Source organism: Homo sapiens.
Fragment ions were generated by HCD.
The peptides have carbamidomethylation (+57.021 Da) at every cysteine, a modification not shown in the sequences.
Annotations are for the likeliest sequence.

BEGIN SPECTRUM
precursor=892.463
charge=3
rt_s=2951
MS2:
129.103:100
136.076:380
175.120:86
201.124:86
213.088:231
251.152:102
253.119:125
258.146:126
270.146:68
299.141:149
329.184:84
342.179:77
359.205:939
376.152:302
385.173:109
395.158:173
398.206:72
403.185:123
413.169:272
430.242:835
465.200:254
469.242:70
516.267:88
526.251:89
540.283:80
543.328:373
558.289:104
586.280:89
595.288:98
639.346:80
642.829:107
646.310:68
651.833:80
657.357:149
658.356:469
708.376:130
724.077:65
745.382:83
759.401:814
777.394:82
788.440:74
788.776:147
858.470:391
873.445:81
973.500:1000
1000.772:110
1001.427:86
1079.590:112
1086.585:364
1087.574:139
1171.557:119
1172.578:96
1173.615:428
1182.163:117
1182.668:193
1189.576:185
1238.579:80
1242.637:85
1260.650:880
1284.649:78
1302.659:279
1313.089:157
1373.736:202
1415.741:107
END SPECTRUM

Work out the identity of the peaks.
y1 = 175.120 | y3 = 359.205 | y4 = 430.242 | y5 = 543.328 | y6 = 658.356 | y7 = 759.401 | y8 = 858.470 | y9 = 973.500 | y10 = 1086.585 | y11 = 1173.615 | y12 = 1260.650 | y13 = 1373.736 | b3 = 258.146 | b4 = 329.184 | b7 = 558.289 | b8 = 657.357 | b13 = 1189.576 | b13++ = 595.288 | b14 = 1302.659 | b14++ = 651.833 | b15 = 1415.741 | b15++ = 708.376 | y3-NH3 = 342.179 | y12-H2O = 1242.637 | b5-H2O = 398.206 | b6-H2O = 469.242 | b7-H2O = 540.283 | b8-H2O = 639.346 | b13-H2O = 1171.557 | b13-H2O++ = 586.280 | b14-H2O = 1284.649 | b14-H2O++ = 642.829 | SI internal = 201.124 | SSLD internal = 403.185

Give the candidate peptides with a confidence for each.
SGLASAAVSKDDSIISSLDVTDIAPSR (very high, 99%)

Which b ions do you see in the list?
b3, b4, b7, b8, b13, b14 and b15.